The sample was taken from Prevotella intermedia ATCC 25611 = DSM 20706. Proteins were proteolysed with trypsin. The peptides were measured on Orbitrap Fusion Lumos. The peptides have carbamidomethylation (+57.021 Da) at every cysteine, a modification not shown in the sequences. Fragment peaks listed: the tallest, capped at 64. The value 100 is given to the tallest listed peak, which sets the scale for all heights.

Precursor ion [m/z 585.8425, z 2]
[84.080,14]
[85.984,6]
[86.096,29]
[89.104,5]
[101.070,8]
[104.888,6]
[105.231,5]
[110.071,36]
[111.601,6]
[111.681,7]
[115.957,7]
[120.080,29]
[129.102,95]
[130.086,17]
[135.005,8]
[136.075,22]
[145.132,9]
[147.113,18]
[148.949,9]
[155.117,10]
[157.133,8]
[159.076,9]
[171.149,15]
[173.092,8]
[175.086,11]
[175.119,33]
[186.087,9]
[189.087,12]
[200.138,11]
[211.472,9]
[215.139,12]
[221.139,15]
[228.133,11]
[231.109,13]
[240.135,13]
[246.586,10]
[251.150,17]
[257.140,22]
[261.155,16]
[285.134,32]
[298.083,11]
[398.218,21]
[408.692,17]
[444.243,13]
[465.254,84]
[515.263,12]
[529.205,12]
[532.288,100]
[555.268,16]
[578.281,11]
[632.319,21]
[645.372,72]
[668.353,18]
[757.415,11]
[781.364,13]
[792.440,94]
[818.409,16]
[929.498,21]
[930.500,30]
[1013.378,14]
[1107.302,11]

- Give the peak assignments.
  y1 +R: 175.119
y4 +PPY: 532.288
y5 +L: 645.372
y6 +F: 792.440
y7 +H: 929.498
y7²⁺: 465.254
y4-NH3: 515.263
int IH: 251.150
int HF-CO: 257.140
int HF: 285.134
int IHF: 398.218
K-NH3 immonium: 84.080
L/I immonium: 86.096
H immonium: 110.071
F immonium: 120.080
Y immonium: 136.075

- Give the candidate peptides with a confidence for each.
  #1 KIHFLPPYR: confident

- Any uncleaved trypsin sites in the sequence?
  1, after K1.

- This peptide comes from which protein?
  Xaa-Pro aminopeptidase (PIOMA14_I_0213, A0A0S3UGU5), residues 127 to 135; it is shared, with other genes numbering 13.